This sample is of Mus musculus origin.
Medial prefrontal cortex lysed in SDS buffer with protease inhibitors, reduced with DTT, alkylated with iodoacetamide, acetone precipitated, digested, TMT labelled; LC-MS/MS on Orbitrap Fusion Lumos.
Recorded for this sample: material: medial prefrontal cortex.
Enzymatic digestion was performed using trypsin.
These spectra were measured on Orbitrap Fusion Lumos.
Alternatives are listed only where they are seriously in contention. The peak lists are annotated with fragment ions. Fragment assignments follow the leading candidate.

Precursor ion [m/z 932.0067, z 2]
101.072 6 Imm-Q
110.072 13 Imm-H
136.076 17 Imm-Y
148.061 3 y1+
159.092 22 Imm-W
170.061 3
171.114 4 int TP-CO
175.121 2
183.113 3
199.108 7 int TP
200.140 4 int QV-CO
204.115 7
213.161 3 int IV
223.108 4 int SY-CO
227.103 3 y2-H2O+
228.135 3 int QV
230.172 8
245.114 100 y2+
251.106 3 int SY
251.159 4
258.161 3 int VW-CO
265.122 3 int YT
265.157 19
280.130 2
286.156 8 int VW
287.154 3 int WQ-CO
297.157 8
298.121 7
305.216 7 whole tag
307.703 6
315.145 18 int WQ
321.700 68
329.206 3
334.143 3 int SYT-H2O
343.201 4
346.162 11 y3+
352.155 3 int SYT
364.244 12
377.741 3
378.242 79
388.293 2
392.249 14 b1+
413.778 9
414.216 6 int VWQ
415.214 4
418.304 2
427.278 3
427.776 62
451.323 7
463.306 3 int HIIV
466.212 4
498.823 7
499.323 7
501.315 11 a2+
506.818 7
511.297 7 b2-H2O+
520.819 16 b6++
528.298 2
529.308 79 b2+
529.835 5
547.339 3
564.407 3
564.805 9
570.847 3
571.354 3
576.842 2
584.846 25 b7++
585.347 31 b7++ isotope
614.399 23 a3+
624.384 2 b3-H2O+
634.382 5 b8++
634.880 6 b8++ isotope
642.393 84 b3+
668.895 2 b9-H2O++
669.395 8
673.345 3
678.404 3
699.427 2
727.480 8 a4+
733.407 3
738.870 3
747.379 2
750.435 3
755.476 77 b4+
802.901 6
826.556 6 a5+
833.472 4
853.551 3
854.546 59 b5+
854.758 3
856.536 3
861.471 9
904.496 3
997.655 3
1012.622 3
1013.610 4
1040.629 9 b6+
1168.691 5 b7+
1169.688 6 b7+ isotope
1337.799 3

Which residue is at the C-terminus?
Glutamate (E)

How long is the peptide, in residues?
Peptide length = 13 residues.

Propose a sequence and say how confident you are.
[TMTpro]-SHIIVWQVSYTPE
Estimated confidence: firm
Other contenders: none found

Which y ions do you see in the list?
y1, y2 and y3.

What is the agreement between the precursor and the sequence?
theoretical_mz=932.0022; error=+4.8 ppm.

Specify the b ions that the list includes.
b1, b2, b3, b4, b5, b6, b7 and b8.